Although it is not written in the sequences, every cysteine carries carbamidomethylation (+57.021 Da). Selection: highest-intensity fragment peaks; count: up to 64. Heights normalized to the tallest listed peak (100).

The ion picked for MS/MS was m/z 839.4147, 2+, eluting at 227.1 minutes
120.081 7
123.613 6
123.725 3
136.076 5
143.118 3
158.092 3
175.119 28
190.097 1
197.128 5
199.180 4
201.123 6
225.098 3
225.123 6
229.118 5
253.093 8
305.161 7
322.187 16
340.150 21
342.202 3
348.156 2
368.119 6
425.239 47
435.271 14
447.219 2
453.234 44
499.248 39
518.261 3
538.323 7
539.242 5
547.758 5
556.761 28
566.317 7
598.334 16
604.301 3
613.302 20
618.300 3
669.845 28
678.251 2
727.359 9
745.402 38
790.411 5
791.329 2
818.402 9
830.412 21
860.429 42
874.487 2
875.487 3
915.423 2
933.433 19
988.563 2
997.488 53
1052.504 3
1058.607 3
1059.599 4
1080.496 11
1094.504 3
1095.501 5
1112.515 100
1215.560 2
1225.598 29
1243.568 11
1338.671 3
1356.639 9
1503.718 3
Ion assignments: [(120.081, "Imm-F"), (136.076, "Imm-Y"), (158.092, "y(1)-NH3+"), (175.119, "y(1)+"), (197.128, "a(2)+"), (201.123, "internal-LD-CO"), (225.098, "internal-DH-CO"), (225.123, "b(2)+"), (229.118, "internal-LD"), (253.093, "internal-DH"), (305.161, "y(2)-NH3+"), (322.187, "y(2)+"), (340.150, "b(3)+"), (342.202, "internal-LDL"), (368.119, "internal-DHD"), (425.239, "a(4)+"), (435.271, "y(3)+"), (453.234, "b(4)+"), (499.248, "y(7)++"), (538.323, "a(5)+"), (547.758, "y(8)-H2O++"), (556.761, "y(8)++"), (566.317, "b(5)+"), (598.334, "y(4)+"), (604.301, "y(9)-H2O++"), (613.302, "y(9)++"), (669.845, "y(10)++"), (727.359, "y(11)++"), (745.402, "y(5)+"), (790.411, "a(7)+"), (818.402, "b(7)+"), (830.412, "prec-H2O++"), (860.429, "y(6)+"), (915.423, "b(8)-H2O+"), (933.433, "b(8)+"), (997.488, "y(7)+"), (1052.504, "a(9)+"), (1080.496, "b(9)+"), (1094.504, "y(8)-H2O+"), (1112.515, "y(8)+"), (1215.560, "a(10)+"), (1225.598, "y(9)+"), (1243.568, "b(10)+"), (1338.671, "y(10)+"), (1356.639, "b(11)+"), (1503.718, "b(12)+")]
Likeliest peptide: [-17.0265]-QLDLIDHDFYLFR
How sure: very high
Modified residues: cyclisation to pyroglutamate on the N-terminus; Formula: C80H112N18O22; Calculated monoisotopic mass: 1676.8199 Da; Error: -3.0 ppm; Matched intensity: 93%; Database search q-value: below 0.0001; Precursor neutral mass: 1676.815 Da

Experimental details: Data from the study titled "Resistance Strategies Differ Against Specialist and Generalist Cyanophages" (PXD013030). Sample conditions: organism: Synechococcus; treatment: cyanophage infection. Enzyme: trypsin. Instrument used: Q Exactive. Fragmentation used: HCD.